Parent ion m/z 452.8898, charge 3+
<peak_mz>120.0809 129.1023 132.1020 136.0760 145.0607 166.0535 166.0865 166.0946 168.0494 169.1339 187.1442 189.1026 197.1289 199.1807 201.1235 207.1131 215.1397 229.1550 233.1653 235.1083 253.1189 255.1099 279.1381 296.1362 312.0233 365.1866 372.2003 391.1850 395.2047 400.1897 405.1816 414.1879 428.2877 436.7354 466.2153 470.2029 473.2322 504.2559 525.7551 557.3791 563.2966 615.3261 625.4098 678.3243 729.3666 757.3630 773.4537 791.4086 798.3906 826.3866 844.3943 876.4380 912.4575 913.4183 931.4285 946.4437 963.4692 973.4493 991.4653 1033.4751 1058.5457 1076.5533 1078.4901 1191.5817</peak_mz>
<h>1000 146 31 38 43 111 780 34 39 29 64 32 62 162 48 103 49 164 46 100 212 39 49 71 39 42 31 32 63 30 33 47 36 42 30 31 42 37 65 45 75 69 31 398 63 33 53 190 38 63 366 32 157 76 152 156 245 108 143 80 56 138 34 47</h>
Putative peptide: SGARDKNDFISF
Posterior probability: 99%
Modifications: none
Chemical formula: C59H89N17O20
Precursor mass error: +0.4 ppm
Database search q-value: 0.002
Protein's organism: Caenorhabditis elegans
Peak assignments:
120.08  F immonium
145.06  b2
166.09  y1
201.12  internal-IS
235.11  y2-H2O
253.12  y2
365.19  b7^2
372.20  b4
414.19  b8-NH3^2
470.20  b5-NH3
615.33  b6
729.37  b7
826.39  b8-H2O
844.39  b8
963.47  a9
973.45  b9-H2O
991.47  b9
1191.58  b11

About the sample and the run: The biological material was derived from Caenorhabditis elegans. Recorded for this sample: strain: syp-4::ha(ie29); gfp::cosa-1(meIs8); genotype: HA-tagged SYP-4, GFP-tagged COSA-1; material: meiotic nuclei from germline; time: young adult (48 hours after L1); medium: peptone-enriched nematode growth medium with E. coli OP50; treatment: bait: anti-HA antibody (SYP-4::HA); extract: anti-HA immunoprecipitation, in-gel digestion. Proteolytic enzyme: chymotrypsin.